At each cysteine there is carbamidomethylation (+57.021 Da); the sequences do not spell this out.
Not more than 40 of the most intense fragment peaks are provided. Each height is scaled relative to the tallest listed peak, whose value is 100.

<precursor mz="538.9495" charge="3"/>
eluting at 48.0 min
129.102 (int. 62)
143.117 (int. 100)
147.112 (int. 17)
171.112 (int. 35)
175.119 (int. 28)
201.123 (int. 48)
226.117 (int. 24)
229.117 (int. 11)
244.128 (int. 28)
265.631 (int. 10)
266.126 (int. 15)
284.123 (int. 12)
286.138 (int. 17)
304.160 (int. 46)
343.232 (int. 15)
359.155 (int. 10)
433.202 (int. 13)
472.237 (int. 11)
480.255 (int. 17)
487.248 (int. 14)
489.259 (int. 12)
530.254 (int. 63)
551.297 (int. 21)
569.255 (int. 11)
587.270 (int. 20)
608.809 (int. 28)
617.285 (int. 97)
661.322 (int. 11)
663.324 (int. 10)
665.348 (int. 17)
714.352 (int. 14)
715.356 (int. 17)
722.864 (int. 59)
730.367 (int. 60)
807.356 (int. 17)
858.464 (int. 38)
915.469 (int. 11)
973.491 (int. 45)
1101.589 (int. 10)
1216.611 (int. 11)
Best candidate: AVDIDKDKLSPEER - high
Chemical formula: C68H115N19O26; Calculated mass: 1613.8261 Da; Precursor mass error: +0.4 ppm; Cleavages seen: 12 of 13; Organism: Mytilus edulis; Measured neutral mass: 1613.827 Da; Stretches of unproven order: A1-V2
Explained peaks:
129.102 (int. 62) "?"
143.117 (int. 100) "a2"
147.112 (int. 17) "?"
171.112 (int. 35) "b2"
175.119 (int. 28) "y1"
201.123 (int. 48) "int(LS)"
226.117 (int. 24) "?"
229.117 (int. 11) "int(DI)"
244.128 (int. 28) "int(DK)"
265.631 (int. 10) "y4++"
266.126 (int. 15) "?"
284.123 (int. 12) "?"
286.138 (int. 17) "b3"
304.160 (int. 46) "y2"
343.232 (int. 15) "?"
359.155 (int. 10) "int(DKD)"
433.202 (int. 13) "y3"
472.237 (int. 11) "int(DIDK)"
480.255 (int. 17) "?"
487.248 (int. 14) "y8++"
489.259 (int. 12) "?"
530.254 (int. 63) "y4"
551.297 (int. 21) "y9++"
569.255 (int. 11) "?"
587.270 (int. 20) "?"
608.809 (int. 28) "y10++"
617.285 (int. 97) "y5"
661.322 (int. 11) "?"
663.324 (int. 10) "?"
665.348 (int. 17) "y11++"
714.352 (int. 14) "y12-NH3++"
715.356 (int. 17) "?"
722.864 (int. 59) "y12++"
730.367 (int. 60) "y6"
807.356 (int. 17) "?"
858.464 (int. 38) "y7"
915.469 (int. 11) "?"
973.491 (int. 45) "y8"
1101.589 (int. 10) "y9"
1216.611 (int. 11) "y10"

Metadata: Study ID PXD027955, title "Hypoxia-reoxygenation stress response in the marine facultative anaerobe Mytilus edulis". The biological material was derived from Mytilus edulis. Conditions of this sample: material: digestive gland mitochondria; extract: phosphoprotein enrichment; treatment: hypoxia-reoxygenation (10 min anoxia, 15 min reoxygenation). Enzymatic digestion was performed using trypsin. The mass spectrometer used for acquisition was Q Exactive.